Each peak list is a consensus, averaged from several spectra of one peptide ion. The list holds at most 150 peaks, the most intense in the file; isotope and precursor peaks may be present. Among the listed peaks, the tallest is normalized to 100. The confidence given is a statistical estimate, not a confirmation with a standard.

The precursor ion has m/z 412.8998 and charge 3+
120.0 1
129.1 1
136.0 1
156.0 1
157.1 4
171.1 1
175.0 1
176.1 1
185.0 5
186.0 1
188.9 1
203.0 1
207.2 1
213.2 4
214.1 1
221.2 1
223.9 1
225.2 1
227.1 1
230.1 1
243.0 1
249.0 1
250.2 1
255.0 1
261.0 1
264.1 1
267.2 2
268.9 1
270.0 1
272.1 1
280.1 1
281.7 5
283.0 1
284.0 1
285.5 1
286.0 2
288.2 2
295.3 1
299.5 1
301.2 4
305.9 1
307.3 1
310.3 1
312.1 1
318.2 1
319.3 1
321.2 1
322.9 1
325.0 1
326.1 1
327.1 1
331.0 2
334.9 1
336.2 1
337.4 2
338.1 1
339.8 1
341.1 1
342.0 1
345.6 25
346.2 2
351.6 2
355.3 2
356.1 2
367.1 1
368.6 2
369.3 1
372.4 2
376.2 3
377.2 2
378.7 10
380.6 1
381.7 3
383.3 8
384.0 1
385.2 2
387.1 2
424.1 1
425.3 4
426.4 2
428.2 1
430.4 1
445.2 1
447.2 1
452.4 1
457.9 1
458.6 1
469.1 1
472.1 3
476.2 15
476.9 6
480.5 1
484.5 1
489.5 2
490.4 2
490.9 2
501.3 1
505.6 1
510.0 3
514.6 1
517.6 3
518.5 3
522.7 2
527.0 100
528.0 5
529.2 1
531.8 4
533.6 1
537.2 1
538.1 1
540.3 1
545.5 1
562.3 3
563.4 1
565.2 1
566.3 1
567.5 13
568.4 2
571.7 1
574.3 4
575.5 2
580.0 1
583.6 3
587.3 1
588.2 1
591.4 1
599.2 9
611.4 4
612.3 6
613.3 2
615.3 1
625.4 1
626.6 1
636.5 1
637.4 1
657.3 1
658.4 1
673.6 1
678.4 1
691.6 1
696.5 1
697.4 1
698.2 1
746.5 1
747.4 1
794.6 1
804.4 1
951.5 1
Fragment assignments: y2 = 288.2 | y3 = 425.3 | y3^2+ = 213.2 | y4 = 562.3 | y4^2+ = 281.7 | y7^2+ = 476.2 | y8^2+ = 527.0 | y9^2+ = 583.6 | b2 = 185.0 | b3 = 286.0 | b9^2+ = 531.8 | y9-18^3+ = 383.3 | y4 isotope = 563.4
Best candidate: ALTFLEHHLR, 99%
Molecular formula: C57H89N17O14
Calculated monoisotopic mass: 1235.6775 Da
Intensity explained: 42%
Cleavages seen: 7 of 9
Species: Schizosaccharomyces pombe
Residues the ladder does not order: F4-E6

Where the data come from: organism=Schizosaccharomyces pombe. Fragmentation was done with CID. MS2 resolution: low (0.5 m/z tolerance).